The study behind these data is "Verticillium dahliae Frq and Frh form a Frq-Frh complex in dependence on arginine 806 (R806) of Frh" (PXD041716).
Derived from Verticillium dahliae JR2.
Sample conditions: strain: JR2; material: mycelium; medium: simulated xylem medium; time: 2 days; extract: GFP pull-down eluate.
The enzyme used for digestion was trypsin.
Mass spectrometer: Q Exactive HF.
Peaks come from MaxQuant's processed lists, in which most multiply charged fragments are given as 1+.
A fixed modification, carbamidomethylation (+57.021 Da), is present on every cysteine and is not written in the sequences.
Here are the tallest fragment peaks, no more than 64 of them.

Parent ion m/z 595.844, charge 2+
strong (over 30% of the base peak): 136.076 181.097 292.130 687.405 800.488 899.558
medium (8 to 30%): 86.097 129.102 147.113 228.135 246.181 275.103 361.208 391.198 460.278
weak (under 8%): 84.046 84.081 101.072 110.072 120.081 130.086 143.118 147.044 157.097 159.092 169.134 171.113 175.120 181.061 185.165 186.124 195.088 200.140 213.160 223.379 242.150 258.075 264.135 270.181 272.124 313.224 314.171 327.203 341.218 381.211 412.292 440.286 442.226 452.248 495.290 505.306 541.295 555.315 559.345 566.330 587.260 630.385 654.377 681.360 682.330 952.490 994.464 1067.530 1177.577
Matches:
1) YQVIGAVVDVK | 99%
PTMs: none
Molecular formula: C55H91N13O16
Monoisotopic mass: 1189.6707 Da
Matched intensity: 77%
Bonds covered: 9 of 10
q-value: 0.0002
Protein's organism: Verticillium dahliae
Observed mass: 1189.673 Da
Peptide ends: one end was not made by the enzyme
Order taken from the database: Y1-Q2
Explained peaks: 84.046 Q-NH3 immonium | 84.081 K-NH3 immonium | 86.097 L/I immonium | 101.072 Q immonium | 129.102 y1-H2O | 130.086 y1-NH3 | 136.076 Y immonium | 143.118 int. IG-CO | 147.113 y1 | 171.113 int. IG | 185.165 int. VI-CO | 200.140 int. QV-CO | 213.160 int. VI | 228.135 int. QV | 242.150 int. IGA | 246.181 y2 | 264.135 a2 | 270.181 int. VIG | 275.103 b2-NH3 | 292.130 b2 | 314.171 int. VVD | 327.203 int. GAVV | 341.218 int. QVI | 361.208 y3 | 391.198 b3 | 460.278 y4 | 505.306 y10-H2O^2 | 559.345 y5 | 630.385 y6 | 687.405 y7 | 800.488 y8 | 899.558 y9